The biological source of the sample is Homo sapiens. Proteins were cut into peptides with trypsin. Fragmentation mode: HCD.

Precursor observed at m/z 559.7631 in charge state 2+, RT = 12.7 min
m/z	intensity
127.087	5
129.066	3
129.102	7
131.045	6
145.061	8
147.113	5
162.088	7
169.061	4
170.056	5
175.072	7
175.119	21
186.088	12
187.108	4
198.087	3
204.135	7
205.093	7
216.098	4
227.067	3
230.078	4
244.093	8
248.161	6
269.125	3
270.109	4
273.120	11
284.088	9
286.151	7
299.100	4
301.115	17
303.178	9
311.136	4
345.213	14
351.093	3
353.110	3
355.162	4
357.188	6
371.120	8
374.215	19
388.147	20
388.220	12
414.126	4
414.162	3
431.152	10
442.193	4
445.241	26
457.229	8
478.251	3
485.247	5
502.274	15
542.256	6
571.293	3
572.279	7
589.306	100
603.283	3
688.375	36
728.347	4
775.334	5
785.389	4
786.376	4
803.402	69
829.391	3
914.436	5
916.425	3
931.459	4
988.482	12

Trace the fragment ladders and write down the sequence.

The neutral mass is 1117.512 Da for the 2+ precursor at m/z 559.7631.

y series (read from the C-terminus; start 19.018, water plus a proton):
y1 175.119: +156.101 = R
y2 303.178: +128.059 = Q
y3 374.215: +71.037 = A
y4 502.274: +128.059 = Q
y5 589.306: +87.032 = S
y6 688.375: +99.069 = V
y7 803.402: +115.027 = D
y8 931.459: +128.057 = Q
y9 988.482: +57.023 = G
Intact peptide (MH+) less the final y ion: 130.04 = S with the terminal +43.01

b ladder as read from the N-terminus, with a proton (1.007) as the base:
b1 131.045: +130.038 = S with the terminal +43.01
b? 431.152: +300.107 = a gap that fits H + Y, or N + W (order open)

The matching peptide is [+43.0058]-SGQDVSQAQR; 1117.511 Da is its calculated mass.

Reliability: 99%
Ions assigned: 175.12 [y(1)], 303.18 [y(2)], 374.22 [y(3)], 502.27 [y(4)], 589.31 [y(5)], 688.38 [y(6)], 803.40 [y(7)], 931.46 [y(8)], 988.48 [y(9)], 131.05 [b(1)], 431.15 [b(4)], 286.15 [y(2)-NH3], 357.19 [y(3)-NH3], 485.25 [y(4)-NH3], 571.29 [y(5)-H2O], 572.28 [y(5)-NH3], 785.39 [y(7)-H2O], 786.38 [y(7)-NH3], 914.44 [y(8)-NH3], 457.23 [y(8)-H2O²⁺], 170.06 [b(2)-H2O], 299.10 [b(3)-NH3], 414.13 [b(4)-NH3], 186.09 [int(GQ)], 187.11 [int(VS)], 198.09 [int(SQ-H2O)], 216.10 [int(SQ)], 244.09 [int(QD)], 301.12 [int(GQD)]
Likely interfering peptide: DSSTSYTETK (2+), giving 147.11 [y(1)], 248.16 [y(2)], 478.25 [y(4)], 728.35 [y(6)], 829.39 [y(7)], 916.43 [y(8)]